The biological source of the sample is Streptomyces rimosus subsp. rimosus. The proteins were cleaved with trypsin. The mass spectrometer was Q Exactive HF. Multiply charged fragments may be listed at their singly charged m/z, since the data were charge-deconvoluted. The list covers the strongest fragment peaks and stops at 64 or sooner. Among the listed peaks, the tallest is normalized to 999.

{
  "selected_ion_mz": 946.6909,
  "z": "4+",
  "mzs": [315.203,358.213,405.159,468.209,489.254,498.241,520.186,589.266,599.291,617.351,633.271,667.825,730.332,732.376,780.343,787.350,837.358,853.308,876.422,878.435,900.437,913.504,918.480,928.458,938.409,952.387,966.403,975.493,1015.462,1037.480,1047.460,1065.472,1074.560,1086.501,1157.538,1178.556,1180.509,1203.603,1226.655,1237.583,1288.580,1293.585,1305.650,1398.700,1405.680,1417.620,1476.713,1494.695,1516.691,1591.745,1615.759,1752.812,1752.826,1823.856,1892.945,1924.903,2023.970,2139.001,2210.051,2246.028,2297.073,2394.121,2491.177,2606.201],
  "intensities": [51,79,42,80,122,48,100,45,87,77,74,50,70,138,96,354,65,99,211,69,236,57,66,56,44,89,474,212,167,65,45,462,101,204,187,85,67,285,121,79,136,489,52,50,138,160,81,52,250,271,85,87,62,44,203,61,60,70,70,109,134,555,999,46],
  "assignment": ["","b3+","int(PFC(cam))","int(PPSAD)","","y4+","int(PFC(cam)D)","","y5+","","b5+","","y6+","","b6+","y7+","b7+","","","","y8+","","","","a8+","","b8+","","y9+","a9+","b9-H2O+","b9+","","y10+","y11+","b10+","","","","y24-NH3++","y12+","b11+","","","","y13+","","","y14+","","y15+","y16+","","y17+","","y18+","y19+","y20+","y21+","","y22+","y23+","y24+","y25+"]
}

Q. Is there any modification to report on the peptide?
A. Yes. Modification entry: carbamidomethylation on C4.

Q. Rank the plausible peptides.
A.
  LPFC(cam)DFGEVIDPPSADVTAHVVEMAADLGMTHDAR	very high, 99%

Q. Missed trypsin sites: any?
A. Count: 0.

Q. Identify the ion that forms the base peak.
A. The signal at m/z 2491.177 is annotated y24+: the last 24 residues (PPSADVTAHVVEMAADLGMTHDAR), charge 1+.